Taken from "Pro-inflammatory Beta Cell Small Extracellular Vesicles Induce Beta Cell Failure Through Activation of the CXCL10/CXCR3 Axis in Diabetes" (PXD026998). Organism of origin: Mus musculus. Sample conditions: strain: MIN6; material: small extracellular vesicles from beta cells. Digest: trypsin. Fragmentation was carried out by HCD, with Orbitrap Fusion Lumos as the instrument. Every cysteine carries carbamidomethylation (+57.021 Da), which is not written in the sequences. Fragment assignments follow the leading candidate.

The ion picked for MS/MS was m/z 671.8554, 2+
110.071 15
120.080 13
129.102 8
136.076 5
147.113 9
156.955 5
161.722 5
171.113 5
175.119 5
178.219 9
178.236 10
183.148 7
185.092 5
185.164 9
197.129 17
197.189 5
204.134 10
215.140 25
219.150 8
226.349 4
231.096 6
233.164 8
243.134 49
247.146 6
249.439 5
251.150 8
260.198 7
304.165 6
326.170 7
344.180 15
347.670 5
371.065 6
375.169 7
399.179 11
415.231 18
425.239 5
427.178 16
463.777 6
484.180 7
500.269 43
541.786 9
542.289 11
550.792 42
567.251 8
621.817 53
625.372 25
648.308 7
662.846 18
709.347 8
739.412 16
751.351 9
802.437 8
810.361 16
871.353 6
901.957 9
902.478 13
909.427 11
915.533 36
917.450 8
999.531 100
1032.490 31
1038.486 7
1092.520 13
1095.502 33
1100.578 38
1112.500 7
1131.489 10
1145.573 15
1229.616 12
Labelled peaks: 147.113 [y1 +K], 415.231 [y4 +GPN], 625.372 [y6 +PL], 739.412 [y7 +N], 902.478 [y8 +Y], 999.531 [y9 +P], 500.269 [y9++], 1100.578 [y10 +T], 550.792 [y10++], 1229.616 [y11 +E], 243.134 [b2 +IE], 344.180 [b3 +T], 129.102 [y1-H2O], 541.786 [y10-H2O++], 326.170 [b3-H2O], 215.140 [a2], 662.846 [p-H2O++], 171.113 [internal-LG], 231.096 [internal-ET], 375.169 [internal-PYN], 136.076 [immonium Y], 542.289 [y10-H2O++ M+1]
Proposed peptide: IETPYNPLGPNK (high)
Formula: C61H95N15O19; Error: +2.5 ppm; Share of listed intensity explained: 48%; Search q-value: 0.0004; From protein: 4632419I22Rik protein (Brip1os, Q6NXM5); Protein's organism: Mus musculus; Measured neutral mass: 1341.696 Da; Order taken from the database: P7-L8, G9-N11